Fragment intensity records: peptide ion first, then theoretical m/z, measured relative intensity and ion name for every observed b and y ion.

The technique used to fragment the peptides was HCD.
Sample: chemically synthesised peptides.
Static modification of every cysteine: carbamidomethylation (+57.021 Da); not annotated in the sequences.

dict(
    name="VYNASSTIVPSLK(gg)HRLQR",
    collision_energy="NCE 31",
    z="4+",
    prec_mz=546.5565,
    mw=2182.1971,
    ms2=[
    (624.868, 100.0, "y(9)^2"),
    (674.402, 17.0, "y(10)^2"),
    (416.914, 15.0, "y(9)^3"),
    (868.500, 10.0, "y(14)^2"),
    (730.944, 7.0, "y(11)^2"),
    (824.984, 6.0, "y(13)^2"),
    (576.341, 5.0, "y(8)^2"),
    (781.468, 5.0, "y(12)^2"),
    (175.119, 3.0, "y(1)"),
    (263.139, 3.0, "b(2)"),
    (377.182, 2.0, "b(3)"),
    (448.219, 2.0, "b(4)"),
    (532.825, 2.0, "y(7)^2"),
    (535.251, 2.0, "b(5)"),
    (723.331, 2.0, "b(7)"),
    (836.415, 2.0, "b(8)"),
    (904.018, 2.0, "y(15)^2"),
    (449.937, 1.0, "y(10)^3")
]
)

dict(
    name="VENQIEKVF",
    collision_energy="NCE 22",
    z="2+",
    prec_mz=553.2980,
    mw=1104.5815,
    ms2=[
    (940.510, 100.0, "b(8)"),
    (166.086, 90.0, "y(1)"),
    (877.478, 77.0, "y(7)"),
    (229.118, 58.0, "b(2)"),
    (470.759, 58.0, "b(8)^2"),
    (841.441, 55.0, "b(7)"),
    (522.292, 37.0, "y(4)"),
    (713.346, 35.0, "b(6)"),
    (439.243, 34.0, "y(7)^2"),
    (635.376, 32.0, "y(5)"),
    (265.155, 27.0, "y(2)"),
    (421.224, 26.0, "b(7)^2"),
    (584.304, 23.0, "b(5)"),
    (393.250, 20.0, "y(3)"),
    (763.435, 17.0, "y(6)"),
    (1006.520, 14.0, "y(8)"),
    (471.220, 12.0, "b(4)"),
    (343.161, 11.0, "b(3)"),
    (503.764, 10.0, "y(8)^2")
]
)

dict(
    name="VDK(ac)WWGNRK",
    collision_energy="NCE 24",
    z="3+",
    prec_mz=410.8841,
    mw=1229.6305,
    ms2=[
    (566.288, 100.0, "y(8)^2"),
    (508.775, 29.0, "y(7)^2"),
    (474.278, 13.0, "y(4)"),
    (660.358, 12.0, "y(5)"),
    (846.437, 8.0, "y(6)"),
    (423.722, 6.0, "y(6)^2"),
    (215.103, 3.0, "b(2)"),
    (385.208, 3.0, "b(3)"),
    (330.682, 2.0, "y(5)^2"),
    (417.257, 2.0, "y(3)"),
    (571.287, 2.0, "b(4)"),
    (147.113, 1.0, "y(1)")
]
)

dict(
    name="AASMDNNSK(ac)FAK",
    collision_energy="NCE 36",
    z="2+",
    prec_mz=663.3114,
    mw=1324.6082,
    ms2=[
    (143.081, 100.0, "b(2)"),
    (965.469, 80.0, "y(8)"),
    (147.113, 78.0, "y(1)"),
    (230.114, 60.0, "b(3)"),
    (850.442, 45.0, "y(7)"),
    (365.218, 43.0, "y(3)"),
    (218.150, 38.0, "y(2)"),
    (622.356, 36.0, "y(5)"),
    (736.399, 28.0, "y(6)"),
    (535.324, 25.0, "y(4)"),
    (1183.541, 23.0, "y(10)"),
    (1096.509, 17.0, "y(9)")
]
)

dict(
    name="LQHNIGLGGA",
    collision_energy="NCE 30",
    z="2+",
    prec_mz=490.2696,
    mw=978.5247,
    ms2=[
    (204.098, 100.0, "y(3)"),
    (663.357, 99.0, "b(6)"),
    (147.076, 94.0, "y(2)"),
    (776.441, 60.0, "b(7)"),
    (606.336, 42.0, "b(5)"),
    (493.252, 40.0, "b(4)"),
    (833.463, 28.0, "b(8)"),
    (379.209, 23.0, "b(3)"),
    (374.203, 18.0, "y(5)"),
    (317.182, 13.0, "y(4)"),
    (417.235, 11.0, "b(8)^2"),
    (890.484, 11.0, "b(9)"),
    (332.182, 8.0, "b(6)^2"),
    (242.150, 7.0, "b(2)"),
    (738.389, 7.0, "y(8)"),
    (388.724, 5.0, "b(7)^2"),
    (445.746, 4.0, "b(9)^2"),
    (487.287, 4.0, "y(6)")
]
)

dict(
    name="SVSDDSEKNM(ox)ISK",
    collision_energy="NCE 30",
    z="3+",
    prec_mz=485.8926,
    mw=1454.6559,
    ms2=[
    (635.285, 100.0, "y(11)^2"),
    (187.108, 14.0, "b(2)"),
    (234.145, 14.0, "y(2)"),
    (534.255, 12.0, "y(9)^2"),
    (147.113, 11.0, "y(1)"),
    (476.742, 8.0, "y(8)^2"),
    (591.769, 7.0, "y(10)^2"),
    (608.307, 6.0, "y(5)"),
    (684.819, 4.0, "y(12)^2"),
    (347.229, 3.0, "y(3)"),
    (736.402, 3.0, "y(6)"),
    (494.264, 2.0, "y(4)"),
    (865.445, 2.0, "y(7)")
]
)

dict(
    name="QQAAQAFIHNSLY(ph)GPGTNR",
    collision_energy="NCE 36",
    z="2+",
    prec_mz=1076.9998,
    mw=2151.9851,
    ms2=[
    (1295.553, 100.0, "y(11)"),
    (601.305, 95.0, "y(6)"),
    (1044.451, 74.0, "y(9)"),
    (1158.494, 66.0, "y(10)"),
    (544.284, 57.0, "y(5)"),
    (175.119, 46.0, "y(1)"),
    (257.124, 42.0, "b(2)"),
    (844.335, 38.0, "y(7)"),
    (648.280, 24.0, "y(11)^2"),
    (399.199, 23.0, "b(4)"),
    (1408.637, 20.0, "y(12)"),
    (957.419, 16.0, "y(8)"),
    (328.162, 15.0, "b(3)")
]
)